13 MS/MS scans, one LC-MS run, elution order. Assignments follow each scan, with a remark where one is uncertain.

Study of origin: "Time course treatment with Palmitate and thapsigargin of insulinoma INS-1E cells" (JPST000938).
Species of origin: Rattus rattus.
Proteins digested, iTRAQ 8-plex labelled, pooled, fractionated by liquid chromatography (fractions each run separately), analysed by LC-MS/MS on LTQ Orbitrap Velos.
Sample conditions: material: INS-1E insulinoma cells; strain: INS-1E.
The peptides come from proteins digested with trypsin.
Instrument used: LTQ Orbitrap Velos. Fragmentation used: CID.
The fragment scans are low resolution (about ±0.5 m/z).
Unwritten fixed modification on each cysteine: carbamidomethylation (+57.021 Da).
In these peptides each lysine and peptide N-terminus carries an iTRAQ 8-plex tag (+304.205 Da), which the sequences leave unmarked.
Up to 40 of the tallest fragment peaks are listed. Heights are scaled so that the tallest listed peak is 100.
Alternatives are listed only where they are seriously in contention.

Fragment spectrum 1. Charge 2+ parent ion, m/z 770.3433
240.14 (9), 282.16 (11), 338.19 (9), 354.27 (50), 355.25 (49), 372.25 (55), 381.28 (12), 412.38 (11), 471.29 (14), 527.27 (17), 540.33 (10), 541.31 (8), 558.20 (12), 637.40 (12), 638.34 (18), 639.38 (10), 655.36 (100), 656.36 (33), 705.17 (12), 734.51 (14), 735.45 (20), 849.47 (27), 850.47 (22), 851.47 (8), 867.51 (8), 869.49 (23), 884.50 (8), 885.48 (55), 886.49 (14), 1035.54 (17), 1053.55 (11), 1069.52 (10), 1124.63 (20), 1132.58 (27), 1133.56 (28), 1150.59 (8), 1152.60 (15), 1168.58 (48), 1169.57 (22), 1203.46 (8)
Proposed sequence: unidentified

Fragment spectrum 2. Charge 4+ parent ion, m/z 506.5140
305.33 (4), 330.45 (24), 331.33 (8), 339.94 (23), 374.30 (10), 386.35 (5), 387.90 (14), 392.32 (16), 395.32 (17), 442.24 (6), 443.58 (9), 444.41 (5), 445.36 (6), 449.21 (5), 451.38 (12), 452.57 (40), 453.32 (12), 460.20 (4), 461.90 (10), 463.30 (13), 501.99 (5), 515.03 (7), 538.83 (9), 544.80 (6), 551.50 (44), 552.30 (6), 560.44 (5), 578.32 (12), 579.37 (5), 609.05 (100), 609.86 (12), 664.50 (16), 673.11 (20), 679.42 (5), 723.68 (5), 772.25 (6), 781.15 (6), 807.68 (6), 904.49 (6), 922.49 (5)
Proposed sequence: SADTQDVVEDSLRQR
How sure: firm
Modified residues: only the fixed ones; Intensity explained: 64%; Residues the ladder does not order: S11-R15
Ions assigned:
m/z 330.45: y5++
m/z 387.90: y6++
m/z 452.57: y7++
m/z 551.50: y9++
m/z 609.05: y10++
m/z 673.11: y11++
m/z 723.68: y12++
m/z 781.15: y13++
m/z 392.32: b1
m/z 463.30: b2
m/z 578.32: b3
m/z 679.42: b4
m/z 922.49: b6
m/z 461.90: b6++
m/z 442.24: y3-NH3
m/z 445.36: b2-H2O
m/z 904.49: b6-H2O
m/z 579.37: b3 isotope

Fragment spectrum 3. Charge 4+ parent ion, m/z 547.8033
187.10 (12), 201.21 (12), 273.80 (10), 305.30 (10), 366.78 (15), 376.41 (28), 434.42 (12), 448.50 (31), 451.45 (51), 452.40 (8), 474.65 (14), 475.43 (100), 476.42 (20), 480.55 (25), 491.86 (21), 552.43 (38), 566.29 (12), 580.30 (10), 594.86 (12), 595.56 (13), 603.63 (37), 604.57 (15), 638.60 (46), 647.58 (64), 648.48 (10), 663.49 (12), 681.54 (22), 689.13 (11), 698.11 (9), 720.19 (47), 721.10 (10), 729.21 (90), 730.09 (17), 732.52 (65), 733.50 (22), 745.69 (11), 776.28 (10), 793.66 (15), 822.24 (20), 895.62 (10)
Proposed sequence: AVAGEYSDPVTLETK
How sure: firm
Modified residues: only the fixed ones; Intensity explained: 79%; Residues the ladder does not order: Y6-S7, D8-T11
Ions assigned:
m/z 451.45: y1
m/z 552.43: y2
m/z 681.54: y3
m/z 729.21: y10++
m/z 793.66: y11++
m/z 822.24: y12++
m/z 376.41: b1
m/z 475.43: b2
m/z 732.52: b5
m/z 491.86: b7++
m/z 698.11: b11++
m/z 434.42: y1-NH3
m/z 663.49: y3-H2O
m/z 720.19: y10-H2O++
m/z 689.13: b11-H2O++
m/z 745.69: b12-H2O++
m/z 448.50: y5++ or b6++
m/z 603.63: b4 or y8++
m/z 638.60: b10-H2O++ or y9-H2O++
m/z 647.58: b10++ or y9++
m/z 895.62: y5 or b6
m/z 452.40: y1 isotope
m/z 476.42: b2 isotope
m/z 733.50: b5 isotope

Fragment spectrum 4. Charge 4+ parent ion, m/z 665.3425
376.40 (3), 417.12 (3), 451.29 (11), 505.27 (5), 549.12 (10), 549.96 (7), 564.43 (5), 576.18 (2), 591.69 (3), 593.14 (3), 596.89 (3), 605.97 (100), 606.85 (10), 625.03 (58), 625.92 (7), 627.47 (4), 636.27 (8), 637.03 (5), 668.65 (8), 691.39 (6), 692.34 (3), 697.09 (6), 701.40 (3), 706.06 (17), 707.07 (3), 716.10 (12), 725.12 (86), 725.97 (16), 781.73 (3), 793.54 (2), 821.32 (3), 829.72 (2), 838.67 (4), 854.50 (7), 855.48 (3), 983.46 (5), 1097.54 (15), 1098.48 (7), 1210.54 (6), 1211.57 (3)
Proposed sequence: AEEGYENLLSPSDM(ox)THIK
How sure: firm
Modified residues: oxidation on M14; Intensity explained: 79%; Residues the ladder does not order: E3-G4, P11-T15
Ions assigned:
m/z 451.29: y1
m/z 564.43: y2
m/z 701.40: y3
m/z 625.03: y8++
m/z 668.65: y9++
m/z 725.12: y10++
m/z 781.73: y11++
m/z 838.67: y12++
m/z 376.40: b1
m/z 505.27: b2
m/z 691.39: b4
m/z 854.50: b5
m/z 983.46: b6
m/z 1097.54: b7
m/z 1210.54: b8
m/z 605.97: b8++
m/z 706.06: b10++
m/z 716.10: y10-H2O++
m/z 692.34: b4 isotope
m/z 1098.48: b7 isotope
m/z 1211.57: b8 isotope

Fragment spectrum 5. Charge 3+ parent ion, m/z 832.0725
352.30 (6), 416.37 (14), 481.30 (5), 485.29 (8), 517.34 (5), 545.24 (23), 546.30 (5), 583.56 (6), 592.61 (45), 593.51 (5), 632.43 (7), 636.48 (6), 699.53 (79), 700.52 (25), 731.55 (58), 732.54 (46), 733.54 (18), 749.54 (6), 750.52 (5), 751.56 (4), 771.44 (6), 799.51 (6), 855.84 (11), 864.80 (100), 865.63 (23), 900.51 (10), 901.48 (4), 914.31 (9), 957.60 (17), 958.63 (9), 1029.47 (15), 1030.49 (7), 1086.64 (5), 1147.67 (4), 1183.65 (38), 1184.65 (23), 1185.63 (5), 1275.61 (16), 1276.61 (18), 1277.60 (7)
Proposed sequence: unidentified

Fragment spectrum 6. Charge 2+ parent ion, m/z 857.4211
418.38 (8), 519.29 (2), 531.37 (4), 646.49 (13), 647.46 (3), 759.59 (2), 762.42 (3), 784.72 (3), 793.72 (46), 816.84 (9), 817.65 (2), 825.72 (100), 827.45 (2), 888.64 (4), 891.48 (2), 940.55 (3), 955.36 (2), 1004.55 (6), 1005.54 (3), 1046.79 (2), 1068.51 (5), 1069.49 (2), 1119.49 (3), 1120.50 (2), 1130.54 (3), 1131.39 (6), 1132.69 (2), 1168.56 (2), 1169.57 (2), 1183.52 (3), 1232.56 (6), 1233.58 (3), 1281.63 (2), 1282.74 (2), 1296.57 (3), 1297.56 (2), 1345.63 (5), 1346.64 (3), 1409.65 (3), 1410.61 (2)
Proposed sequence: LLDLENENM(ox)M(ox)R
How sure: good
Modified residues: oxidation on M9 and oxidation on M10; Intensity explained: 18%; Residues the ladder does not order: N6-R11
Ions assigned:
m/z 1068.51: y8
m/z 1183.52: y9
m/z 1296.57: y10
m/z 418.38: b1
m/z 531.37: b2
m/z 646.49: b3
m/z 759.59: b4
m/z 888.64: b5
m/z 647.46: b3 isotope
m/z 1069.49: y8 isotope
m/z 1297.56: y10 isotope

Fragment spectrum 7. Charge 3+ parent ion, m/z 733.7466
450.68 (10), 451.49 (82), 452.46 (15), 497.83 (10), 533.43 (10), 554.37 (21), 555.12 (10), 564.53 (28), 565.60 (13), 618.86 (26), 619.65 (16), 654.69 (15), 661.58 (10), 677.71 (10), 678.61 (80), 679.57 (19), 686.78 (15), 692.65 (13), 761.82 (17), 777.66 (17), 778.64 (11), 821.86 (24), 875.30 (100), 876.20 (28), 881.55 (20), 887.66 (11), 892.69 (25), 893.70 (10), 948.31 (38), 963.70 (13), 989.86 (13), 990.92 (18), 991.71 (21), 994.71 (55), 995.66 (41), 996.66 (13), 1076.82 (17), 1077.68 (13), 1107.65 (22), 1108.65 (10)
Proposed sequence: none found

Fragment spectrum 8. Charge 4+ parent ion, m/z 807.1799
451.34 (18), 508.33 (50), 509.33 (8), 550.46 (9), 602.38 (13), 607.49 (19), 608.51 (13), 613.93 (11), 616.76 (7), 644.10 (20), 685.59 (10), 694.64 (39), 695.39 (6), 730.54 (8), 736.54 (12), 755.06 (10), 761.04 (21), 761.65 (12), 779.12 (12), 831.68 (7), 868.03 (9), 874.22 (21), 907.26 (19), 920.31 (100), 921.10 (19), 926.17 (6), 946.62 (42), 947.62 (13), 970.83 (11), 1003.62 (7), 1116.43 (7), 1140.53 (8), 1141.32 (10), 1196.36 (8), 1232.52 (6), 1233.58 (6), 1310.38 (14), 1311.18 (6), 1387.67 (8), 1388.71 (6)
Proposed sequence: ALIGATDPGDATPGTIRGDFCVEVGK
How sure: good
Modified residues: only the fixed ones; Intensity explained: 70%; Residues the ladder does not order: A1-I3, G4-A5, P8-A11, P13-F20
Ions assigned:
m/z 451.34: y1
m/z 508.33: y2
m/z 607.49: y3
m/z 736.54: y4
m/z 920.31: y14++
m/z 613.93: y14+++
m/z 970.83: y15++
m/z 1140.53: y19++
m/z 761.04: y19+++
m/z 602.38: b3
m/z 730.54: b5
m/z 831.68: b6
m/z 946.62: b7
m/z 644.10: b11++
m/z 1387.67: b12
m/z 694.64: b12++
m/z 1116.43: b20++
m/z 1196.36: b21++
m/z 1310.38: b23++
m/z 509.33: y2 isotope
m/z 947.62: b7 isotope
m/z 1388.71: b12 isotope

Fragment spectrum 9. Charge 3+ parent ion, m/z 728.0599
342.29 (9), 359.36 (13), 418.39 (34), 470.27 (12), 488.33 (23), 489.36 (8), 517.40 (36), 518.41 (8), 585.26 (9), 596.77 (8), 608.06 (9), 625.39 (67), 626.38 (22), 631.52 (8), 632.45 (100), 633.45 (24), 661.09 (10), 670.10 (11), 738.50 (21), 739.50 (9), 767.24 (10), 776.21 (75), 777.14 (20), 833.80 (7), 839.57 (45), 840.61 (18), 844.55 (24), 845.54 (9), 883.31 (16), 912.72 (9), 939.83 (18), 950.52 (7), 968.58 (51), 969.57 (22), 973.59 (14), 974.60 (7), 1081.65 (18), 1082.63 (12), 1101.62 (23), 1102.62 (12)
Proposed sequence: IVDPDEQLETLHEALR
How sure: firm
Modified residues: only the fixed ones; Intensity explained: 92%; Residues the ladder does not order: P4-D5, A14-R16
Ions assigned:
m/z 359.36: y3
m/z 488.33: y4
m/z 625.39: y5
m/z 738.50: y6
m/z 839.57: y7
m/z 968.58: y8
m/z 1081.65: y9
m/z 670.10: y11++
m/z 776.21: y13++
m/z 833.80: y14++
m/z 883.31: y15++
m/z 418.39: b1
m/z 517.40: b2
m/z 632.45: b3
m/z 844.55: b5
m/z 973.59: b6
m/z 1101.62: b7
m/z 608.06: b8++
m/z 912.72: b13++
m/z 342.29: y3-NH3
m/z 470.27: y4-H2O
m/z 950.52: y8-H2O
m/z 661.09: y11-H2O++
m/z 489.36: y4 isotope
m/z 518.41: b2 isotope
m/z 626.38: y5 isotope
m/z 633.45: b3 isotope
m/z 739.50: y6 isotope
m/z 840.61: y7 isotope
m/z 845.54: b5 isotope
m/z 969.57: y8 isotope
m/z 974.60: b6 isotope
m/z 1082.63: y9 isotope
m/z 1102.62: b7 isotope

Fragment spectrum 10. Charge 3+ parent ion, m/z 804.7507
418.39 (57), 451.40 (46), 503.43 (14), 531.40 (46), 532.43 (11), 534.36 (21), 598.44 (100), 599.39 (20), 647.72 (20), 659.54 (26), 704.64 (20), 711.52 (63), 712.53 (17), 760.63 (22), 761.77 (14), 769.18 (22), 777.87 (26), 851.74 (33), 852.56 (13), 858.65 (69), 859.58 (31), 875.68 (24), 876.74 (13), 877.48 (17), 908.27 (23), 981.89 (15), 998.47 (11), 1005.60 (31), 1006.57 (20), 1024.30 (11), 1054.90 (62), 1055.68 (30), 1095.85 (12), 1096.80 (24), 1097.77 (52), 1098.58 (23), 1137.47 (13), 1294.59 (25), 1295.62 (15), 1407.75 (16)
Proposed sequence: IIGATDSCGDLM(ox)FLM(ox)K
How sure: firm
Modified residues: oxidation on M12 and oxidation on M15; Intensity explained: 76%; Residues the ladder does not order: G3-A4, T5-D6, S7-D10
Ions assigned:
m/z 451.40: y1
m/z 598.44: y2
m/z 711.52: y3
m/z 858.65: y4
m/z 1005.60: y5
m/z 877.48: y12++
m/z 998.47: y15++
m/z 418.39: b1
m/z 531.40: b2
m/z 659.54: b4
m/z 875.68: b6
m/z 1294.59: b10
m/z 647.72: b10++
m/z 1407.75: b11
m/z 704.64: b11++
m/z 777.87: b12++
m/z 851.74: b13++
m/z 908.27: b14++
m/z 981.89: b15++
m/z 503.43: a2 or y5++
m/z 760.63: b5 or y10-H2O++
m/z 769.18: b12-H2O++ or y10++
m/z 532.43: b2 isotope
m/z 599.39: y2 isotope
m/z 712.53: y3 isotope
m/z 859.58: y4 isotope
m/z 876.74: b6 isotope
m/z 1006.57: y5 isotope
m/z 1295.62: b10 isotope

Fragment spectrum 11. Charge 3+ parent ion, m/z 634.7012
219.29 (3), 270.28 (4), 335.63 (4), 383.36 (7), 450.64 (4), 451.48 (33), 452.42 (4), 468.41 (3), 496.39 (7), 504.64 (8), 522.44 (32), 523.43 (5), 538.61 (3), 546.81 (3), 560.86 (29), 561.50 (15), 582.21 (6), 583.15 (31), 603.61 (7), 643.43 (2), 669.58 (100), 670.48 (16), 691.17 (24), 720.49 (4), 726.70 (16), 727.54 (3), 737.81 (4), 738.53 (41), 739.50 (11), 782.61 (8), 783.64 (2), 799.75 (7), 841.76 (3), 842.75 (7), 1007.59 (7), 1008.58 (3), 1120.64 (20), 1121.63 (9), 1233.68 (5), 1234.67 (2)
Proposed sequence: QAFSTAAALQSAK
How sure: tentative
Ions assigned:
m/z 451.48: y1
m/z 522.44: y2
m/z 583.15: y9++
m/z 738.53: b4
m/z 691.17: b11++ or y11-H2O++
m/z 726.70: b12++ or y12-H2O++
m/z 452.42: y1 isotope
m/z 523.43: y2 isotope
m/z 739.50: b4 isotope

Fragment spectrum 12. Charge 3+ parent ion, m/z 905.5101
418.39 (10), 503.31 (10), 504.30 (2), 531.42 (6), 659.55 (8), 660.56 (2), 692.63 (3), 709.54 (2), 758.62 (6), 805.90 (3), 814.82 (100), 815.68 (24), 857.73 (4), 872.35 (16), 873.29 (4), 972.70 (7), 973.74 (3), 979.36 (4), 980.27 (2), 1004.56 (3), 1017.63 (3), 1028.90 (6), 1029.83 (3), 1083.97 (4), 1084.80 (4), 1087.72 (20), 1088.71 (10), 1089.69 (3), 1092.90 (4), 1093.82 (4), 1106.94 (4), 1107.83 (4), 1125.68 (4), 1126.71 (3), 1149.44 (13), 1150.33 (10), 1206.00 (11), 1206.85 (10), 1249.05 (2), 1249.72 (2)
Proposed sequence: LLQVVDDPQALAIFLRDEQAR
How sure: good
Modified residues: only the fixed ones; Intensity explained: 70%; Residues the ladder does not order: P8-A10, L11-D17, E18-R21
Ions assigned:
m/z 503.31: y4
m/z 814.82: y14++
m/z 872.35: y15++
m/z 979.36: y17++
m/z 1028.90: y18++
m/z 1092.90: y19++
m/z 1149.44: y20++
m/z 418.39: b1
m/z 531.42: b2
m/z 659.55: b3
m/z 758.62: b4
m/z 857.73: b5
m/z 972.70: b6
m/z 1087.72: b7
m/z 692.63: b10++
m/z 1106.94: b17++
m/z 1017.63: y8-NH3
m/z 504.30: y4 isotope
m/z 660.56: b3 isotope
m/z 973.74: b6 isotope
m/z 1088.71: b7 isotope

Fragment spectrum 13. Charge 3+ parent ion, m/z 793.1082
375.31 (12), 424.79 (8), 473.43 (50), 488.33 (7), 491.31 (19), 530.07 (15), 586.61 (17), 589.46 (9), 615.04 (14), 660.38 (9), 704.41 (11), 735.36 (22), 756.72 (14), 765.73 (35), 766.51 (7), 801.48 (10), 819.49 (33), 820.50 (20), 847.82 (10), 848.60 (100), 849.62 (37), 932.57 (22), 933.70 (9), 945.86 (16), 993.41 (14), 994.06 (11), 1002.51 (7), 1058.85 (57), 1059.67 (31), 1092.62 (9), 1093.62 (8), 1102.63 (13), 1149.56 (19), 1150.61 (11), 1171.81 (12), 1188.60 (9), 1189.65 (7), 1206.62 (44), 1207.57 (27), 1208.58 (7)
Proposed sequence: SVPFLPLLGGCIDDTILSR
How sure: firm
Modified residues: only the fixed ones; Intensity explained: 84%; Residues the ladder does not order: S1-V2, P3-F4, P6-L7, S18-R19
Ions assigned:
m/z 375.31: y3
m/z 488.33: y4
m/z 589.46: y5
m/z 704.41: y6
m/z 819.49: y7
m/z 932.57: y8
m/z 1092.62: y9
m/z 1149.56: y10
m/z 1206.62: y11
m/z 660.38: y12++
m/z 765.73: y14++
m/z 491.31: b2
m/z 735.36: b4
m/z 848.60: b5
m/z 424.79: b5++
m/z 530.07: b7++
m/z 1171.81: b8
m/z 586.61: b8++
m/z 615.04: b9++
m/z 945.86: b15++
m/z 1002.51: b16++
m/z 1058.85: b17++
m/z 801.48: y7-H2O
m/z 1188.60: y11-H2O
m/z 473.43: b2-H2O or b6++
m/z 820.50: y7 isotope
m/z 849.62: b5 isotope
m/z 933.70: y8 isotope
m/z 1150.61: y10 isotope
m/z 1207.57: y11 isotope